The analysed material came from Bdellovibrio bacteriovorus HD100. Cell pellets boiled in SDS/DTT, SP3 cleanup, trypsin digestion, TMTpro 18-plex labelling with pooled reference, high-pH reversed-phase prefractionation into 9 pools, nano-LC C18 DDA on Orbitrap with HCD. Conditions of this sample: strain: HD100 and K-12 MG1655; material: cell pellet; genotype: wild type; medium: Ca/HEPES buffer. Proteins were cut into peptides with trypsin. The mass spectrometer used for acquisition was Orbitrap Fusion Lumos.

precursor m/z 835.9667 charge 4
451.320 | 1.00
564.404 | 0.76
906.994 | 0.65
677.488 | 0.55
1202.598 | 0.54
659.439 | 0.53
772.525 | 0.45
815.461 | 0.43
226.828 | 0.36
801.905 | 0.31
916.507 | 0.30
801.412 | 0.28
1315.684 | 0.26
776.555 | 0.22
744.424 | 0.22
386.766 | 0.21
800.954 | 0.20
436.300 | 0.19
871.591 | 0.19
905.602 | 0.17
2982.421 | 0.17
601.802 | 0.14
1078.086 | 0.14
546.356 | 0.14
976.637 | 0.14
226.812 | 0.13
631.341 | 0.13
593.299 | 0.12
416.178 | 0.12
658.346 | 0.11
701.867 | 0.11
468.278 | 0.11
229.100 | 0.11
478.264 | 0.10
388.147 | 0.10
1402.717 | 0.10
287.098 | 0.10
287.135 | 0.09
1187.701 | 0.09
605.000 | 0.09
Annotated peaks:
- y1 +K[+304.2071], 451.320
- y9++, 800.954
- y11++ +PD, 906.994
- y11+++, 605.000
- b3 +[+304.2071]-GAL, 546.356
- b4 +L, 659.439
- b5 +L, 772.525
- b6 +V, 871.591
- b9 +SDN, 1187.701
- internal VSDN, 416.178
Ranking:
  [+304.2071]-GALLLVSDNPMIPDGVK[+304.2071]TEESDK[+304.2071] | 90%
Monoisotopic mass: 3339.8417 Da; Mass error: -1.2 ppm; Intensity explained: 34%; Cleavages seen: 8 of 22; From protein: AMP nucleosidase (amn, Q6MNL5); Location: 201-223; Observed mass: 3339.838 Da; Residues whose order the peaks leave open: G1-L3, S7-N9, P10-I12, P13-D14, G15-D22